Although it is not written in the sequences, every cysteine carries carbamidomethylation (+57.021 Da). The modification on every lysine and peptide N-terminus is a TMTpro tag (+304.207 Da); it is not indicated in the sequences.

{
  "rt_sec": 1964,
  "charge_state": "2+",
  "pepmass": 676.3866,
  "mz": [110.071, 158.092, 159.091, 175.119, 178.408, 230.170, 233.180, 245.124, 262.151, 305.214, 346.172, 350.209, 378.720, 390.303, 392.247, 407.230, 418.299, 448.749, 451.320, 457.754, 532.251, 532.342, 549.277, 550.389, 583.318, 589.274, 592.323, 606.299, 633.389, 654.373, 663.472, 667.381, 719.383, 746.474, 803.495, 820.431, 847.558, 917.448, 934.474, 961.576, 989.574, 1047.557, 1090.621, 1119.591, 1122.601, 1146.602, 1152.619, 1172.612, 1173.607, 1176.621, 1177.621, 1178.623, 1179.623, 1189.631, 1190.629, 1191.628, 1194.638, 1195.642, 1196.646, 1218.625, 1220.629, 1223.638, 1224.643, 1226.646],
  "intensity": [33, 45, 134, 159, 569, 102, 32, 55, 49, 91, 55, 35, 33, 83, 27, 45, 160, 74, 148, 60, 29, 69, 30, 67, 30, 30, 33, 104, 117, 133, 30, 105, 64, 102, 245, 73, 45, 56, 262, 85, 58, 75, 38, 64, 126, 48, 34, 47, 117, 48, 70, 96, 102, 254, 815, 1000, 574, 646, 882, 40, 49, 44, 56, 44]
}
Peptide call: INTLGWTSR
Posterior probability: 99%
Modifications: only the fixed ones
Monoisotopic mass: 1350.7580 Da
Precursor error: +0.4 ppm
Share of listed intensity explained: 25%
Cleavages seen: 8 of 8
Protein: Huntingtin (HTT, P42858)
Organism: Homo sapiens
Measured neutral mass: 1350.759 Da
Order taken from the database: none
Annotated peaks: y1 (175.119) | y2 (262.151) | y4 (549.277) | y5 (606.299) | y6 (719.383) | y7 (820.431) | y8 (934.474) | b1 (418.299) | b2 (532.342) | b3 (633.389) | b4 (746.474) | b5 (803.495) | b6 (989.574) | b7 (1090.621) | y1-NH3 (158.092) | y2-NH3 (245.124) | y3-NH3 (346.172) | y4-NH3 (532.251) | y5-NH3 (589.274) | y8-NH3 (917.448) | a1 (390.303) | a6 (961.576) | precursor-H2O²⁺ (667.381) | immonium W (159.091) | tag ion (305.214)

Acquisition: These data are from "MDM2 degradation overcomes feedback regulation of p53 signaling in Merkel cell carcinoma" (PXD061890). The specimen is from Homo sapiens. Protease used: trypsin. Instrument and fragmentation method: Orbitrap Fusion Lumos, HCD.